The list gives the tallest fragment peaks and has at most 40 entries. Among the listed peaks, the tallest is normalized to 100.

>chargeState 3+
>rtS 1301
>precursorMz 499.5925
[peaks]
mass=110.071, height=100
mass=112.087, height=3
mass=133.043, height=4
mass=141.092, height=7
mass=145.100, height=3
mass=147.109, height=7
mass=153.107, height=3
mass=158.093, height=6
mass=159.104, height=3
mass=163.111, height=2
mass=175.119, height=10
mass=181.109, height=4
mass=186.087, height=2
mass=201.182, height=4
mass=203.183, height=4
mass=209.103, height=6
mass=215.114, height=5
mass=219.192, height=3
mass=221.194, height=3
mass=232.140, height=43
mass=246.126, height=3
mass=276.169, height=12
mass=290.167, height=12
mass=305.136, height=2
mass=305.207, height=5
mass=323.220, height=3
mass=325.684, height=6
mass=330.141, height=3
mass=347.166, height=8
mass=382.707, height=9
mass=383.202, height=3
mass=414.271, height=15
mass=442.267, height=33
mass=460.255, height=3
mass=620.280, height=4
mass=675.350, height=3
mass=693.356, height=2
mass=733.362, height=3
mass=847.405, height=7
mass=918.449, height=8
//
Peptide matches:
1. (+304.21)-HHANLC(+57.02)LN(+0.98)GR (99%)
Cleavages seen: 9 of 9
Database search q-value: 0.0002
Order not shown by the fragments: none
Ion assignments:
* 175.119 = y(1)
* 232.140 = y(2)
* 347.166 = y(3)
* 460.255 = y(4)
* 620.280 = y(5)
* 733.362 = y(6)
* 847.405 = y(7)
* 918.449 = y(8)
* 442.267 = b(1)
* 290.167 = b(2)^2
* 325.684 = b(3)^2
* 382.707 = b(4)^2
* 158.093 = y(1)-NH3
* 215.114 = y(2)-NH3
* 330.141 = y(3)-NH3
* 414.271 = a(1)
* 181.109 = HA-CO internal
* 186.087 = AN internal
* 209.103 = HA internal
* 110.071 = imm. H
* 112.087 = imm. R-NH3
* 133.043 = imm. C(cam)

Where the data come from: Derived from Capra hircus. Experimental condition: strain: Anhui white goat; material: ovary; itraq mix: prepubertal and pubertal ovaries. Proteolytic enzyme: trypsin. Spectra from Q Exactive HF.